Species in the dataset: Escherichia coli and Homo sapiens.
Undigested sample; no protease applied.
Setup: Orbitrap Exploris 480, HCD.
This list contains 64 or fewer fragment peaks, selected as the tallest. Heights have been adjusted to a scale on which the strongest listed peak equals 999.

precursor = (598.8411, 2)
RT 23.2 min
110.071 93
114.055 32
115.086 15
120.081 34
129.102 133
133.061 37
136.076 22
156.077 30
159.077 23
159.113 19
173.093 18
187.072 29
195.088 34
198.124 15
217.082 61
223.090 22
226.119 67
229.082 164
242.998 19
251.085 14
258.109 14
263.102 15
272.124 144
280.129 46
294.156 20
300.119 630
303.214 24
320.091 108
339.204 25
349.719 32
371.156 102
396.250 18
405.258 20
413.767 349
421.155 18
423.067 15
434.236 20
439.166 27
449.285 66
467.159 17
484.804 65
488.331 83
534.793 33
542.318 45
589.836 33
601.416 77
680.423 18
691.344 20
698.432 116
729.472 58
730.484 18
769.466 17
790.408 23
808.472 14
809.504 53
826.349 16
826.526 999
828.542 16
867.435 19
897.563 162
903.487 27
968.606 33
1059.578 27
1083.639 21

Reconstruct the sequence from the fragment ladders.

The uncharged mass of the precursor at m/z 598.8411 (2+) is 1195.668 Da.

Reading from the C-terminal end, the y series starts at water plus a proton (19.018):
y2 303.214: +284.196 = a mass that would fit K + R
y4 488.331: +185.117 = a mass that would fit G + K
y5 601.416: +113.085 = L/I
y6 729.472: +128.056 = Q
y7 826.526: +97.054 = P
y8 897.563: +71.037 = A
y9 968.606: +71.043 = A
Remainder from the last y ion to MH+: 228.07 = maybe N + N

b series read N-terminus first; origin at a proton (1.007):
b1 114.055: +113.048 = A with the terminal +42.01
b2 229.082: +115.027 = D
b3 300.119: +71.037 = A
b4 371.156: +71.037 = A

Partial sequence: [+42.0106]-ADAAPQL[185.117][284.196]. Any L could be I.

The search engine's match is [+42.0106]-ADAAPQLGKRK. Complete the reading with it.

GK weighs 185.116, for the gap of 185.117.
RK weighs 284.196, for the gap of 284.196.
The whole peptide comes to 1195.667 Da, against 1195.668 measured.

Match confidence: 99%
Peak identities:
303.214 → y2
488.331 → y4
601.416 → y5
729.472 → y6
826.526 → y7
413.767 → y7²⁺
897.563 → y8
449.285 → y8²⁺
968.606 → y9
484.804 → y9²⁺
542.318 → y10²⁺
114.055 → b1
229.082 → b2
300.119 → b3
371.156 → b4
129.102 → y1-H2O
809.504 → y7-NH3
691.344 → b7-H2O
272.124 → a3
589.836 → precursor-H2O²⁺
159.077 → internal-DA-CO
187.072 → internal-DA
198.124 → internal-PQ-CO
226.119 → internal-PQ
258.109 → internal-DAA
339.204 → internal-PQL
680.423 → internal-PQLGKR